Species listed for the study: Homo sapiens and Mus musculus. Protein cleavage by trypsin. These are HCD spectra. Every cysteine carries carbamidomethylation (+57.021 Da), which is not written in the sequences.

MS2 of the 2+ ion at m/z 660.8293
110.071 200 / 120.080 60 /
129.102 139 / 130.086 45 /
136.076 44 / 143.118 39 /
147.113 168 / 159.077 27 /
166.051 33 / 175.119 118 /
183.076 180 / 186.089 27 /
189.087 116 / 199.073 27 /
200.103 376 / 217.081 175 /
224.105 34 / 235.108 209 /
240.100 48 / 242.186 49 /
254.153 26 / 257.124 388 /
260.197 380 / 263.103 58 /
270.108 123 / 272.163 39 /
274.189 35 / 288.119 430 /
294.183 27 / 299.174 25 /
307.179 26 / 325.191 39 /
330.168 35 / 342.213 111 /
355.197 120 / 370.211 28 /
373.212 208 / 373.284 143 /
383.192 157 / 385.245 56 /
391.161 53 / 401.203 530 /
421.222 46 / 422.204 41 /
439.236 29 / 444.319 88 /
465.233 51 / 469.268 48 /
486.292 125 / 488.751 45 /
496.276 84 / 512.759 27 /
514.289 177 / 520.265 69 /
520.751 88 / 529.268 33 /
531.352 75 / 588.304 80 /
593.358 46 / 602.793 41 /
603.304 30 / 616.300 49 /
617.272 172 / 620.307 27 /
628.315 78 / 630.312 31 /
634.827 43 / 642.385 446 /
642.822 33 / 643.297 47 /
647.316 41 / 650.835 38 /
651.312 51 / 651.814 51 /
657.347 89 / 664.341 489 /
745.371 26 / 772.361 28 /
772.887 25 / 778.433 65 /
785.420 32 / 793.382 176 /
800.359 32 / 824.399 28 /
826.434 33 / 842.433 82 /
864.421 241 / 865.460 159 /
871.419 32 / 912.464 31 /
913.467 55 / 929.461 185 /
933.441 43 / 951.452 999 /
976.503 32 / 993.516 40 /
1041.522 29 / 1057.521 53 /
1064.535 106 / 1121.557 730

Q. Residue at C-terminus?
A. Arginine [R].

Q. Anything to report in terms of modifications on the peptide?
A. No modification to report.

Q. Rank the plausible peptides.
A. AQGISAEPQTYR - confident

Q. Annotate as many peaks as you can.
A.
| m/z | ion |
|---|---|
| 175.119 | y1 |
| 664.341 | y5 |
| 793.382 | y6 |
| 864.421 | y7 |
| 951.452 | y8 |
| 1064.535 | y9 |
| 1121.557 | y10 |
| 200.103 | b2 |
| 257.124 | b3 |
| 370.211 | b4 |
| 421.222 | y3-H2O |
| 422.204 | y3-NH3 |
| 647.316 | y5-NH3 |
| 933.441 | y8-H2O |
| 616.300 | y11-H2O(2+) |
| 183.076 | b2-NH3 |
| 240.100 | b3-NH3 |
| 342.213 | a4 |
| 270.108 | SAE-H2O internal |
| 288.119 | SAE internal |
| 401.203 | ISAE internal |
| 136.076 | Imm-Y |

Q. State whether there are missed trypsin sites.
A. Count: 0.

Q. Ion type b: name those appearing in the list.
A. b2, b3 and b4.

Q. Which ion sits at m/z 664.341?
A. m/z 664.341: y5, the last 5 residues (PQTYR), charge 1+.

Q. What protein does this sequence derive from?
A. cGMP-dependent protein kinase 1 (PRKG1, Q13976, Homo sapiens), residues 61 to 72; number of other genes with the same peptide: 2.